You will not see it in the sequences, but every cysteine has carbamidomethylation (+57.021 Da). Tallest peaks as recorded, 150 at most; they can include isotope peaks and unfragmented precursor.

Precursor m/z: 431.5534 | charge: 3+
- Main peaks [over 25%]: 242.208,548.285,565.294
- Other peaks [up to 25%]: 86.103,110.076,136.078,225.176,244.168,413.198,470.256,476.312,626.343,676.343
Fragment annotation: 244.168: y2 | 470.256: y4 | 548.285: b4 | 676.343: b5 | 136.078: Imm-Y
Match: RLYDQM(ox)PEPK
Assignment confidence: very likely
Molecular formula: C56H89N15O18S
Backbone bonds with an ion: 4 of 9
Source protein: NADH-quinone oxidoreductase subunit B (nuoB, O25851)
Position in protein: 80-89
Observed mass: 1291.638 Da

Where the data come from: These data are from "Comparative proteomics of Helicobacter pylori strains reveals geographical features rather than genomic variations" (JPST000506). Protein digestion was performed with trypsin.